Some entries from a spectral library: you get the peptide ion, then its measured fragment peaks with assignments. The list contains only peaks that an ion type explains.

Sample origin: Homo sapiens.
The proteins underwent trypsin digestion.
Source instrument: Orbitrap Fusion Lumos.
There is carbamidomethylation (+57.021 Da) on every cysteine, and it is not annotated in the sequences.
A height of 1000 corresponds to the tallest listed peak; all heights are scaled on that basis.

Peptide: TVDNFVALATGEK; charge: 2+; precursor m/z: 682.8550
120.080 = 65 [immonium F]
129.102 = 124 [y1-H2O+]
130.086 = 31 [y1-NH3+]
147.113 = 65 [y1+]
173.128 = 1000 [a2+]
201.123 = 177 [b2+]
215.103 = 21 [VD internal]
230.077 = 100 [DN internal]
234.124 = 31 [NF-CO internal]
262.119 = 26 [NF internal]
298.140 = 26 [b3-H2O+]
316.150 = 71 [b3+]
333.177 = 100 [y3+]
359.154 = 19 [ATGE internal]
377.146 = 106 [DNF internal]
413.171 = 55 [b4-NH3+]
430.194 = 43 [b4+]
434.225 = 208 [y4+]
476.217 = 40 [VDNF internal]
505.262 = 203 [y5+]
549.266 = 25 [a5+]
559.255 = 19 [b5-H2O+]
560.237 = 54 [b5-NH3+]
577.262 = 74 [b5+]
618.346 = 171 [y6+]
689.383 = 441 [y7+]
788.451 = 404 [y8+]
935.519 = 134 [y9+]
1049.558 = 106 [y10+]
1146.576 = 27 [y11-H2O+]
1147.560 = 56 [y11-NH3+]
1164.587 = 452 [y11+]
Certainty: 0.99

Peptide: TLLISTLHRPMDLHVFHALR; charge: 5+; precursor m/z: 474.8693
175.119 = 74 [y1+]
187.144 = 1000 [a2+]
189.086 = 21 [ST internal]
199.180 = 418 [LL-CO internal]
201.123 = 23 [IS internal]
215.139 = 163 [b2+]
223.156 = 22 [LH-CO internal]
227.175 = 94 [LL internal]
237.135 = 20 [HV internal]
248.653 = 47 [y4++]
251.150 = 69 [LH internal]
288.203 = 24 [y2+]
322.188 = 23 [y5++]
350.218 = 32 [LHV internal]
359.240 = 81 [y3+]
371.721 = 35 [y6++]
440.251 = 87 [y7++]
496.299 = 168 [y4+]
496.793 = 188 [y8++]
615.001 = 66 [y15+++]
615.335 = 108 [y15+++ 13C]
643.367 = 394 [y5+]
644.012 = 484 [y16+++]
644.350 = 748 [y16+++ 13C]
681.707 = 138 [y17+++]
742.435 = 305 [y6+]
746.401 = 32 [y12++]
814.932 = 69 [y13++]
871.474 = 24 [y14++]
871.976 = 42 [y14++ 13C]
879.489 = 45 [y7+]
965.508 = 37 [y16++]
Certainty: 0.99

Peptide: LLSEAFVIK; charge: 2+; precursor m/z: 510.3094
120.080 = 160 [immonium F]
129.102 = 67 [y1-H2O+]
130.086 = 39 [y1-NH3+]
147.112 = 83 [y1+]
199.180 = 834 [a2+]
201.123 = 27 [LS internal]
217.082 = 34 [SE internal]
219.113 = 20 [AF internal]
227.175 = 203 [b2+]
247.143 = 20 [FV internal]
260.197 = 139 [y2+]
288.119 = 119 [SEA internal]
318.182 = 38 [AFV internal]
348.155 = 20 [EAF internal]
359.265 = 73 [y3+]
435.187 = 164 [SEAF internal]
447.224 = 25 [EAFV internal]
506.335 = 48 [y4+]
577.372 = 117 [y5+]
706.413 = 92 [y6+]
793.445 = 1000 [y7+]
906.528 = 198 [y8+]
Certainty: 0.99

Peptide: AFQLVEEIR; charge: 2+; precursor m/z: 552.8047
120.080 = 710 [immonium F]
175.118 = 264 [y1+]
191.117 = 579 [a2+]
219.112 = 237 [b2+]
288.202 = 209 [y2+]
342.202 = 196 [LVE internal]
347.171 = 269 [b3+]
434.748 = 291 [y7-H2O++]
435.236 = 482 [y7-NH3++]
544.295 = 223 [p-NH3++]
546.286 = 703 [y4+]
645.355 = 866 [y5+]
758.438 = 1000 [y6+]
869.477 = 325 [y7-NH3+]
886.499 = 595 [y7+]
Certainty: 0.99